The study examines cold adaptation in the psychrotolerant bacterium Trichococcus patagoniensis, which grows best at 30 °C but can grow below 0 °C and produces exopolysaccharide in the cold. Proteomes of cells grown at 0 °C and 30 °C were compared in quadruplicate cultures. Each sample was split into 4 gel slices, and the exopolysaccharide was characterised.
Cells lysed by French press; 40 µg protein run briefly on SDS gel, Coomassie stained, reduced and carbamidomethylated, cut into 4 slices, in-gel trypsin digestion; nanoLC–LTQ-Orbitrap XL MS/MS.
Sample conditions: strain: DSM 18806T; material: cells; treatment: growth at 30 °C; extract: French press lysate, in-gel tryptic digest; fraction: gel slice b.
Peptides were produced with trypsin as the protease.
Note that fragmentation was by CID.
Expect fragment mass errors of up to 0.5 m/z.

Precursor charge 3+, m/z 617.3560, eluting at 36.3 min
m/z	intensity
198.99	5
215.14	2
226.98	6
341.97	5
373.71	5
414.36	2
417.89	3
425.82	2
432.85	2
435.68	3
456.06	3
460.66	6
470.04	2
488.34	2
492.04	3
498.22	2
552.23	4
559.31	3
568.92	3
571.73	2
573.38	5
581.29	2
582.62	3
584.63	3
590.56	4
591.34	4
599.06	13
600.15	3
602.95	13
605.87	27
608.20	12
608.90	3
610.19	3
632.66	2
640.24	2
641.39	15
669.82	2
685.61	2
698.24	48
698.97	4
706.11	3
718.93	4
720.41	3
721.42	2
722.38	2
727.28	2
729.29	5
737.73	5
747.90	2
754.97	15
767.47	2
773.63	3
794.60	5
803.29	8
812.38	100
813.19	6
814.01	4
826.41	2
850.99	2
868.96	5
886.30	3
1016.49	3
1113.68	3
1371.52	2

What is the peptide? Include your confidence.
LLDLNAPNIIVQNEKR (almost certain, 99%)

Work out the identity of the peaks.
y7 886.30
y9 1113.68
y10^2 605.87
y11^2 641.39
y12^2 698.24
y13^2 754.97
y14^2 812.38
y15^2 868.96
b2 226.98
b3 341.97
b6 640.24
y14-18^2 803.29
b5-17 552.23
a2 198.99

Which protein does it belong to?
DNA-directed RNA polymerase subunit beta' (rpoC, A0A2T5IJC0), residues 271 to 286.

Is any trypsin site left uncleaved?
Cleavage was missed after K15, for a total of 1.

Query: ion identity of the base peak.
It is y14^2 at m/z 812.38: the last 14 residues (DLNAPNIIVQNEKR), charge 2+.

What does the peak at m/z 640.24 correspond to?
The ion b6 gives the peak at m/z 640.24; it corresponds to the first 6 residues (LLDLNA), charge 1+.